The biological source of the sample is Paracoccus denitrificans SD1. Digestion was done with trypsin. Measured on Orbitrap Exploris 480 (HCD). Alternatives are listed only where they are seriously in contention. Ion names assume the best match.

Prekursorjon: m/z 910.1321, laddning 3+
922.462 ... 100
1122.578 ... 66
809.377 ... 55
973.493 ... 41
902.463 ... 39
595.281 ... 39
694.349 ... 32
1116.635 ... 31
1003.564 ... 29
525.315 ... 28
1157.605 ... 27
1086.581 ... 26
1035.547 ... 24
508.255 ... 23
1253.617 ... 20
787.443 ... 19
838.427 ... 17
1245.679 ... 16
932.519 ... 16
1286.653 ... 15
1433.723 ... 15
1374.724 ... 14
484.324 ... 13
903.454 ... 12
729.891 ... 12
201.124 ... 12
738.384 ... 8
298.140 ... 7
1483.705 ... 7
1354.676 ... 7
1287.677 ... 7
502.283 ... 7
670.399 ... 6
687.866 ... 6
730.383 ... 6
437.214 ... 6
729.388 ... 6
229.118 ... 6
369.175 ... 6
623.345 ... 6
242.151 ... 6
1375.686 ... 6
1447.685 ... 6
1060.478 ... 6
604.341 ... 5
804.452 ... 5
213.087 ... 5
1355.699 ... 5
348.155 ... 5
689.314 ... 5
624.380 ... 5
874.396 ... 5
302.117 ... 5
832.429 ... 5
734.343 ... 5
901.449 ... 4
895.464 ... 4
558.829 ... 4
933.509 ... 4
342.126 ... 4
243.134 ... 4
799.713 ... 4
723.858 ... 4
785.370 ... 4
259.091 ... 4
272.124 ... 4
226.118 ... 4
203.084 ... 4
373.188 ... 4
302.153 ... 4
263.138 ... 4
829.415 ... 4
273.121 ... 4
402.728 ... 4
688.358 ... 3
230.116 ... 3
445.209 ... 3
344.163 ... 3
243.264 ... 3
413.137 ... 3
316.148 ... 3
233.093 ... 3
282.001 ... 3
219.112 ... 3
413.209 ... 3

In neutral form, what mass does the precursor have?
2727.374 Da, i.e. (m/z − 1.00728) × 3.

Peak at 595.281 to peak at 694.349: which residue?
Here the gap is 99.068, a match for valine (V) with its residue mass of 99.068.

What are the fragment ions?
437.214 [y3]; 219.112 [y3^2]; 508.255 [y4]; 595.281 [y5]; 298.140 [y5^2]; 694.349 [y6]; 809.377 [y7]; 922.462 [y8]; 1035.547 [y9]; 1122.578 [y10]; 1253.617 [y11]; 1354.676 [y12]; 1483.705 [y13]; 604.341 [b5]; 804.452 [b7]; 402.728 [b7^2]; 932.519 [b8]; 1003.564 [b9]; 502.283 [b9^2]; 1116.635 [b10]; 558.829 [b10^2]; 1245.679 [b11]; 623.345 [b11^2]; 1374.724 [b12]; 687.866 [b12^2]; 738.384 [b13^2]; 273.121 [y2-NH3]; 787.443 [b7-NH3]; 729.388 [b13-H2O^2]; 838.427 [b15-H2O^2]; 895.464 [b16-NH3^2]; 201.124 [internal SI]; 229.118 [internal ID]; 233.093 [internal TM]; 242.151 [internal IQ]; 243.134 [internal LE]; 259.091 [internal EE]

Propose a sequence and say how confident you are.
* KVFQTSIQALEETMSIIDVSAFDR | 99%